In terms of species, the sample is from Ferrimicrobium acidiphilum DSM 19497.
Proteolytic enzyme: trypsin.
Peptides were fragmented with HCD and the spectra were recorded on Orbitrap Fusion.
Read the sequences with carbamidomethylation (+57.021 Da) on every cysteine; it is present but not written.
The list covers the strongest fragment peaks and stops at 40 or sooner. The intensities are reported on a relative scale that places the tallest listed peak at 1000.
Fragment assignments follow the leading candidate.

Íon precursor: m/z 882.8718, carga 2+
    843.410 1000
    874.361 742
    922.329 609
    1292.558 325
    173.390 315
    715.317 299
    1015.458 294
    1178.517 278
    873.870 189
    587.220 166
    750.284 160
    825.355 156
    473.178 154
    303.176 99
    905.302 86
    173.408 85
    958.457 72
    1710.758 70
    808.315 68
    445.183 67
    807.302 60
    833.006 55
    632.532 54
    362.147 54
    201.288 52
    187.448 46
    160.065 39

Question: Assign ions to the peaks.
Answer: {"y2 +QR": 303.176, "y6": 843.410, "y8 +GD": 1015.458, "y9 +Y": 1178.517, "y10 +N": 1292.558, "y11++ +H": 715.317, "y13++ +GY": 825.355, "b4": 473.178, "b5 +N": 587.220, "b6 +Y": 750.284, "b7 +G": 807.302, "b8 +D": 922.329, "b8-NH3": 905.302, "a4": 445.183, "precursor-H2O++": 873.870, "precursor-NH3++": 874.361}

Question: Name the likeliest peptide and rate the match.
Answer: {"N[Deamidated]GYHNYGDPWQEQR": 0.99}

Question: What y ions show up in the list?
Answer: y2, y6, y8, y9, y10, y11 and y13.

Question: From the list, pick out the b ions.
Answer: b4, b5, b6, b7 and b8.

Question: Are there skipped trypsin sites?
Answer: None.